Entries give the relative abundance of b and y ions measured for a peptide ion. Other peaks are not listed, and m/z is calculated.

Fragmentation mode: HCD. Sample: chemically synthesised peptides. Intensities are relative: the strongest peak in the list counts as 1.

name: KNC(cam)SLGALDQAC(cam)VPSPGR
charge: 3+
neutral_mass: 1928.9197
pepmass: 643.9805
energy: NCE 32
m/z, rel_int, label
175.119, 0.040, y1
257.143, 0.110, y5(2+)
329.193, 0.110, y3
366.179, 0.030, b7(2+)
403.176, 0.020, b3
416.225, 0.060, y4
480.234, 0.020, b9(2+)
513.278, 1.000, y5
544.264, 0.020, b10(2+)
579.782, 0.040, b11(2+)
603.292, 0.050, b5
612.346, 0.140, y6
660.313, 0.050, b6
731.350, 0.170, b7
772.377, 0.310, y7
843.414, 0.130, y8
844.435, 0.140, b8
959.461, 0.090, b9
971.473, 0.040, y9
1086.500, 0.030, y10
1087.520, 0.040, b10
1158.557, 0.050, b11

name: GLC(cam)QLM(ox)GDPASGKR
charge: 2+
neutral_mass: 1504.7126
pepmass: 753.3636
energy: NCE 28
m/z, rel_int, label
171.113, 0.040, b2
175.119, 0.090, y1
303.214, 0.030, y2
331.143, 0.170, b3
360.235, 0.050, y3
447.267, 0.070, y4
459.202, 0.070, b4
572.286, 0.110, b5
588.296, 0.130, y11(2+)
615.357, 1.000, y6
668.311, 0.440, y12(2+)
719.321, 0.060, b6
724.853, 0.120, y13(2+)
730.384, 0.060, y7
787.406, 0.320, y8
891.370, 0.210, b8
934.441, 0.330, y9
1047.525, 0.240, y10
1175.584, 0.090, y11
1331.608, 0.040, b13

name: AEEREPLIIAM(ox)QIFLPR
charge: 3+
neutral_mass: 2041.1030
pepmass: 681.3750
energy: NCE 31
m/z, rel_int, label
175.119, 0.100, y1
201.087, 0.040, b2
272.172, 0.580, y2
356.667, 0.040, b6(2+)
385.256, 0.330, y3
413.209, 0.070, b7(2+)
460.755, 0.070, y7(2+)
469.751, 0.180, b8(2+)
486.231, 0.020, b4
496.273, 0.040, y8(2+)
526.293, 0.140, b9(2+)
532.324, 0.880, y4
561.811, 0.110, b10(2+)
615.273, 0.070, b5
635.329, 0.060, b11(2+)
645.408, 0.470, y5
699.358, 0.050, b12(2+)
712.326, 0.020, b6
755.900, 0.050, b13(2+)
773.467, 0.460, y6
825.410, 0.560, b7
920.502, 0.270, y7
921.519, 0.150, y15(2+)
938.494, 1.000, b8
991.539, 0.300, y8
1051.578, 0.380, b9
1104.623, 0.100, y9
1122.615, 0.210, b10
1269.651, 0.060, b11

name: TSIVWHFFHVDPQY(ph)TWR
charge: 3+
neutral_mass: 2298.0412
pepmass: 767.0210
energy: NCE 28
m/z, rel_int, label
175.119, 0.030, y1
189.087, 0.160, b2
302.171, 0.210, b3
401.239, 0.110, b4
465.697, 0.360, y6(2+)
523.211, 0.020, y7(2+)
578.290, 0.150, b9(2+)
587.319, 0.020, b5
627.825, 0.030, b10(2+)
641.274, 0.030, y9(2+)
685.338, 0.370, b11(2+)
705.276, 0.080, y4
724.378, 0.030, b6
788.343, 0.140, y11(2+)
856.872, 0.330, y12(2+)
930.387, 1.000, y6
949.912, 0.580, y13(2+)
999.446, 0.350, y14(2+)
1018.515, 0.110, b8
1045.414, 0.290, y7
1055.988, 0.120, y15(2+)
1144.482, 0.110, y8
1155.573, 0.040, b9
1281.541, 0.090, y9
1369.669, 0.070, b11

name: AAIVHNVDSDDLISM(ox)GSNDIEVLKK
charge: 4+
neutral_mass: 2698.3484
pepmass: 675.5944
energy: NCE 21
m/z, rel_int, label
143.081, 0.071, b2
410.719, 0.071, b8(2+)
446.231, 0.036, y12(3+)
483.925, 0.107, y13(3+)
511.749, 0.036, b10(2+)
521.620, 0.036, y14(3+)
551.809, 0.071, y10(2+)
569.262, 0.214, b11(2+)
625.804, 0.428, b12(2+)
668.842, 1.000, y12(2+)
682.346, 0.071, b13(2+)
725.385, 0.607, y13(2+)
781.927, 0.107, y14(2+)
815.404, 0.107, y22(3+)
820.431, 0.071, b8
839.440, 0.107, y15(2+)
853.099, 0.286, y23(3+)
876.778, 0.071, y24(3+)
896.953, 0.071, y16(2+)
940.469, 0.071, y17(2+)
1137.517, 0.107, b11
1250.601, 0.107, b12

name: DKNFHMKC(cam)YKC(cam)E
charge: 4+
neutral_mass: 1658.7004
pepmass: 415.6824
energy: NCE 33
m/z, rel_int, label
148.060, 1.000, y1
244.129, 0.360, b2
301.150, 0.050, b7(3+)
308.091, 0.690, y2
321.653, 0.320, b5(2+)
354.493, 0.050, b8(3+)
358.172, 0.340, b3
385.830, 0.170, y8(3+)
387.174, 0.080, b6(2+)
434.852, 0.070, y9(3+)
436.186, 0.460, y3
444.191, 0.110, y6(2+)
451.221, 0.180, b7(2+)
451.546, 0.210, b10(3+)
472.867, 0.110, y10(3+)
504.890, 0.120, b11(3+)
531.236, 0.090, b8(2+)
578.241, 0.300, y8(2+)
599.249, 0.190, y4
612.768, 0.140, b9(2+)
642.299, 0.250, b5
676.816, 0.050, b10(2+)
759.280, 0.150, y5
773.340, 0.070, b6
887.375, 0.080, y6

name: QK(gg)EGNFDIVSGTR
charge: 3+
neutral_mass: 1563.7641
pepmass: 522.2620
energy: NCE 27
m/z, rel_int, label
175.119, 0.020, y1
260.148, 0.050, y5(2+)
276.167, 0.010, y2
316.690, 0.020, y6(2+)
333.188, 0.200, y3
371.204, 0.030, b2
409.693, 0.010, b6(2+)
420.220, 0.940, y4
467.207, 0.210, b7(2+)
500.246, 0.020, b3
519.289, 1.000, y5
523.749, 0.060, b8(2+)
632.373, 0.300, y6
671.311, 0.060, b5
747.400, 0.160, y7
818.379, 0.030, b6
933.406, 0.290, b7
1046.490, 0.100, b8

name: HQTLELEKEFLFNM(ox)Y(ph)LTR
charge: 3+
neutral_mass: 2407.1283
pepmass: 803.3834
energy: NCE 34
m/z, rel_int, label
175.119, 0.370, y1
266.125, 1.000, b2
276.167, 0.160, y2
367.172, 0.200, b3
389.251, 0.160, y3
447.183, 0.040, y6(2+)
480.257, 0.090, b4
490.264, 0.030, b8(2+)
520.717, 0.050, y7(2+)
554.785, 0.300, b9(2+)
577.259, 0.020, y8(2+)
609.299, 0.380, b5
628.320, 0.170, b10(2+)
632.280, 0.180, y4
684.862, 0.040, b11(2+)
715.315, 0.170, y10(2+)
722.383, 0.270, b6
779.316, 0.120, y5
851.426, 0.400, b7
893.359, 0.270, y6
979.521, 0.050, b8
1040.427, 0.300, y7
1072.013, 0.040, y16(2+)
1153.511, 0.110, y8
1300.580, 0.080, y9

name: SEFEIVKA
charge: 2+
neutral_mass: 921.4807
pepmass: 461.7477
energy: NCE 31
m/z, rel_int, label
217.082, 1.000, b2
218.150, 0.900, y2
317.218, 0.430, y3
353.710, 0.070, y6(2+)
364.150, 0.090, b3
430.302, 0.310, y4
493.193, 0.140, b4
559.345, 0.310, y5
606.277, 0.020, b5
706.413, 0.610, y6
835.456, 0.050, y7